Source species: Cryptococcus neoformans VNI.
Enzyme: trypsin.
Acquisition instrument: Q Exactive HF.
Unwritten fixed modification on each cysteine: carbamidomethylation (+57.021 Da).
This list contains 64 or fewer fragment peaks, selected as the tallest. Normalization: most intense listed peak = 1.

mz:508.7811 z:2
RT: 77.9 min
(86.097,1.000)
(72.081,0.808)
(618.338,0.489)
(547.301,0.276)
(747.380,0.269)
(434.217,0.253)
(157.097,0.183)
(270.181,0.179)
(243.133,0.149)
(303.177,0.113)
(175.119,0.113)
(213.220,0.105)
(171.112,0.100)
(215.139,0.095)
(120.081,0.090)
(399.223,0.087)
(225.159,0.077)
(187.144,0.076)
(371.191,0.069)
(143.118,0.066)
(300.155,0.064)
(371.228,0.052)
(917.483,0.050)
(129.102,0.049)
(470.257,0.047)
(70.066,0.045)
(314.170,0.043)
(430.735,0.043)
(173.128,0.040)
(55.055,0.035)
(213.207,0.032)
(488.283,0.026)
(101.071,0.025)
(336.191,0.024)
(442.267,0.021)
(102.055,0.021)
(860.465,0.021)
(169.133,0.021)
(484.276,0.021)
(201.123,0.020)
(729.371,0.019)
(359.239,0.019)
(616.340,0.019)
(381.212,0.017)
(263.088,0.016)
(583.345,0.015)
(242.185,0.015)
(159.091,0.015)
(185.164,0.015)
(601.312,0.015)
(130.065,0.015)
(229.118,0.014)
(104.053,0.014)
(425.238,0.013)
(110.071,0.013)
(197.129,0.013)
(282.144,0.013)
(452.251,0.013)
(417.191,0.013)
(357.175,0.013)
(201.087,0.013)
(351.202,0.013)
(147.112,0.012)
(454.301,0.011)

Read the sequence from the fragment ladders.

The neutral mass calculated from the precursor m/z 508.7811 and charge 2+ is 1015.548 Da.

Reading from the C-terminal end, the y series starts at water plus a proton (19.018):
y1 175.119: +156.101 = R
y2 303.177: +128.058 = Q
y3 434.217: +131.040 = M
y4 547.301: +113.084 = L/I
y5 618.338: +71.037 = A
y6 747.380: +129.042 = E
y7 860.465: +113.085 = L/I
y8 917.483: +57.018 = G
Last y -> MH+ (whole peptide): 99.07 = V

b fragments, read from the N-terminus, starting with one proton (1.007):
b(n) 157.097: +156.090 = a gap that could be R, or G + V
b(n) 270.181: +113.084 = L/I
b(n) 399.223: +129.042 = E
b(n) 470.257: +71.034 = A
b(n) 583.345: +113.088 = L/I
Last b -> MH+ - H2O (whole peptide): 415.20 = an unassigned stretch

VGLEALMQR matches; calculated mass 1015.548 Da. The mass differences alone cannot distinguish L from I.

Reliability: 0.99
Peaks accounted for: 86.097 = imm(L/I), 72.081 = imm(V), 618.338 = y5, 547.301 = y4, 747.380 = y6, 434.217 = y3, 157.097 = b2, 270.181 = b3, 243.133 = int(LE), 303.177 = y2, 175.119 = y1, 171.112 = int(GL), 215.139 = int(LE-CO), 399.223 = b4, 371.191 = int(GLEA), 143.118 = int(GL-CO), 300.155 = int(GLE), 371.228 = a4, 917.483 = y8, 129.102 = a2, 470.257 = b5, 314.170 = int(LEA), 430.735 = y7(2+), 101.071 = imm(Q), 442.267 = a5, 102.055 = imm(E), 860.465 = y7, 729.371 = y6-H2O, 381.212 = b4-H2O, 583.345 = b6, 242.185 = a3, 601.312 = y5-NH3, 104.053 = imm(M), 282.144 = int(GLE-H2O), 452.251 = b5-H2O, 417.191 = y3-NH3, 201.087 = int(EA)